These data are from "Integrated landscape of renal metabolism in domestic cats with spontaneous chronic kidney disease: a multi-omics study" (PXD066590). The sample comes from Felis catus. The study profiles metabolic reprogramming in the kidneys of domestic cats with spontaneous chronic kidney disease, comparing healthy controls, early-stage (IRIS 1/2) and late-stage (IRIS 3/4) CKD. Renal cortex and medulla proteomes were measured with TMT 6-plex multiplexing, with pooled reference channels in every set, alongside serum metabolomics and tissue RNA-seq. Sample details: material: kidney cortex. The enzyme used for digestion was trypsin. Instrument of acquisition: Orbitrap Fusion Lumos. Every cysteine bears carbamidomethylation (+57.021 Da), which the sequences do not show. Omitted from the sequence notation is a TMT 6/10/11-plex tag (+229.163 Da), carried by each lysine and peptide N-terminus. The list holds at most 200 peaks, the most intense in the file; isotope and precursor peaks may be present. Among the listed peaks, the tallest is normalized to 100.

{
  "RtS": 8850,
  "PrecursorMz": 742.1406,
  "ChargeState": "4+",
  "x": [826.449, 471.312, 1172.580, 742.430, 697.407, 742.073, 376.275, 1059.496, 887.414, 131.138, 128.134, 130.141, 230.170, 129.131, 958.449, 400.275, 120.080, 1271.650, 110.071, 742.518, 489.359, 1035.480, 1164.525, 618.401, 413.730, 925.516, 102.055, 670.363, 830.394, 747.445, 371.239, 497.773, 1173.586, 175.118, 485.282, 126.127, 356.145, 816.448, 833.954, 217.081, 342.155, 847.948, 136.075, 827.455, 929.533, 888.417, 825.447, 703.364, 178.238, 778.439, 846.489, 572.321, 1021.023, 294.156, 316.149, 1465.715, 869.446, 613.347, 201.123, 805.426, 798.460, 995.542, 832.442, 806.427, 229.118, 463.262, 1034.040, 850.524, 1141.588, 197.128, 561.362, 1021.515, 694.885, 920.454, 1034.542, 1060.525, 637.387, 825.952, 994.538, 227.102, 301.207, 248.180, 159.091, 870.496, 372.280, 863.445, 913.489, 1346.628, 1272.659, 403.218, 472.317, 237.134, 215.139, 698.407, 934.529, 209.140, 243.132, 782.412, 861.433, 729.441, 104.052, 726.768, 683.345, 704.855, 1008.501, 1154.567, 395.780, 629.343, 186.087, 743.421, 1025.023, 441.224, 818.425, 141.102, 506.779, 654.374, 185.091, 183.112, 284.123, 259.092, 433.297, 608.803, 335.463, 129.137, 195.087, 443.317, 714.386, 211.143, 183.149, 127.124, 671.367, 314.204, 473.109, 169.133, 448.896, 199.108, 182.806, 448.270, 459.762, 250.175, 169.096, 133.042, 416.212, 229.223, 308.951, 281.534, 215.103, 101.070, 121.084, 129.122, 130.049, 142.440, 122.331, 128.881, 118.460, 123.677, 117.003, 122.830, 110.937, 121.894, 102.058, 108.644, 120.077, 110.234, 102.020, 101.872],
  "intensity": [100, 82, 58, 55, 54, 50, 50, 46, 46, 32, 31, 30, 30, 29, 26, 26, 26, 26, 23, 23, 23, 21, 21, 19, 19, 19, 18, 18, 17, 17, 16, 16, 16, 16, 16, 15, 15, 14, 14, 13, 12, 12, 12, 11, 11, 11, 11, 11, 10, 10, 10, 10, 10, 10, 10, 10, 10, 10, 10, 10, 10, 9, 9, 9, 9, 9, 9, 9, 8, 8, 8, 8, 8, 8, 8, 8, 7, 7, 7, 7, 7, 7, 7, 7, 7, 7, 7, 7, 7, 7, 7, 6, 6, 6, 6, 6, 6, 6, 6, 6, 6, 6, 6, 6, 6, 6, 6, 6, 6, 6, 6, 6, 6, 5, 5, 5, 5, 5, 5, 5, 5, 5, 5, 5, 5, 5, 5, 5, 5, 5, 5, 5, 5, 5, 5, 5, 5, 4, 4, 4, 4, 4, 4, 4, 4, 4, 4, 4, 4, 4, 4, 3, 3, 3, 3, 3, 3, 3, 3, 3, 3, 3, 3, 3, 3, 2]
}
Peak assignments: y1 +R at 175.118, y3 +PV at 371.239, y4 +N at 485.282, y6 +GQ at 670.363, y7 +C at 830.394, y8 +G at 887.414, y9 +A at 958.449, y10 +T at 1059.496, y11 +L at 1172.580, y12 +V at 1271.650, y13 2+ +H at 704.855, y16 2+ +IFG at 863.445, y19 2+ +SEV at 1021.023, b1 +A at 301.207, b2 +V at 400.275, b3 +A at 471.312, b5 +PE at 697.407, b6 +E at 826.449, b7 +V at 925.516, b9 +SE at 1141.588, b14 2+ at 847.948, y11-H2O at 1154.567, b8-H2O at 994.538, b17-H2O 2+ at 995.542, a2 at 372.280, a3 at 443.317, a6 at 798.460, internal AP-CO at 141.102, internal AP at 169.096, internal PV-CO at 169.133, internal GQ at 186.087, internal GH at 195.087, internal PV at 197.128, internal PE-CO at 199.108, internal EV-CO at 201.123, internal HV-CO at 209.140, internal LT at 215.139, internal SE at 217.081, internal PE at 227.102, internal EV at 229.118, internal HV at 237.134, internal EE at 259.092, internal GHV at 294.156, internal VLT at 314.204, internal EVS at 316.149, internal FGH at 342.155, internal PEE at 356.145, internal FGHV at 441.224, Q immonium at 101.070, E immonium at 102.055, H immonium at 110.071, F immonium at 120.080, C(cam) immonium at 133.042, whole tag at 230.170, reporter at 126.127, reporter at 127.124, reporter at 128.134, reporter at 129.131, reporter at 129.137, reporter at 130.141, reporter at 131.138, F immonium isotope at 121.084, b3 isotope at 472.317, y6 isotope at 671.367, b5 isotope at 698.407, b6 isotope at 827.455, y8 isotope at 888.417, y19 2+ isotope at 1021.515, y11 isotope at 1173.586, y12 isotope at 1272.659
Leading candidate: AVAPEEVSEVIFGHVLTAGCGQNPVR
Chance of being right: 99%
Mods: only the fixed ones | Molecular formula: C127[13C]4H210N35[15N]O40S | Bonds covered: 19 of 25 | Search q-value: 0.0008 | Protein match: Acetyl-CoA acetyltransferase 2 (HMGCLL1, A0ABI7Z4M2) | Protein positions: 165-190 | Organism: Felis catus | Observed mass: 2964.533 Da | Specificity: one end was not made by the enzyme | Residues whose order the peaks leave open: P4-E5, S8-E9, I11-G13, G21-Q22, P24-V25